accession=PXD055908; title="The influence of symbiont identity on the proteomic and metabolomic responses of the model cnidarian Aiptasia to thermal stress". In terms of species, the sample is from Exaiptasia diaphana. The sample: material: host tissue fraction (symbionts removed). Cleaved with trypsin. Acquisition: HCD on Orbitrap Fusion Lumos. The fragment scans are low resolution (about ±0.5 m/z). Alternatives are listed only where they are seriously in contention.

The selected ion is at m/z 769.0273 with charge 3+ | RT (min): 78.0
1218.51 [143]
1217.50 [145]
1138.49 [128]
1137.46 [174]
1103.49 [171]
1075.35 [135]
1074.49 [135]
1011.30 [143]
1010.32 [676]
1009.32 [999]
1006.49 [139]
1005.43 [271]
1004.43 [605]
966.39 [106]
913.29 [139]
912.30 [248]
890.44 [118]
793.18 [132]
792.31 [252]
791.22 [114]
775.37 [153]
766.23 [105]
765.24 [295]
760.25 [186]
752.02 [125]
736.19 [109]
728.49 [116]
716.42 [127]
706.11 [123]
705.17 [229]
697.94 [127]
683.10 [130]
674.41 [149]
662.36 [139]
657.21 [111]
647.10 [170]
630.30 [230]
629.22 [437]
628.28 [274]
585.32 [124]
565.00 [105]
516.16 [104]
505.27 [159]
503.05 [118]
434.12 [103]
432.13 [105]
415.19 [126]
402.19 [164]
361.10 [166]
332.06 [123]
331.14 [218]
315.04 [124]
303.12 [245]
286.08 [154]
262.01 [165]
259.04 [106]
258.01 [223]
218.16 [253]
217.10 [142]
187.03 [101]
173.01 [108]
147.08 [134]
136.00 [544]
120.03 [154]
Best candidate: [Carbamidomethyl]-C[Carbamidomethyl]LTASGISGTYQPFSLETC[Carbamidomethyl]R
Assignment confidence: 0.75
Peak annotations:
F immonium	120.03
Y immonium	136.00
a2	303.12
b2	331.14
b3	432.13
b4 or b10^2	503.05
y8^2	505.27
y4	565.00
b6-H2O	629.22
b6-H2O isotope	630.30
b6	647.10
b7	760.25
y6	765.24
y6 isotope	766.23
y7	912.30
y7 isotope	913.29
y8	1009.32
y8 isotope	1010.32
y9	1137.46
y9 isotope	1138.49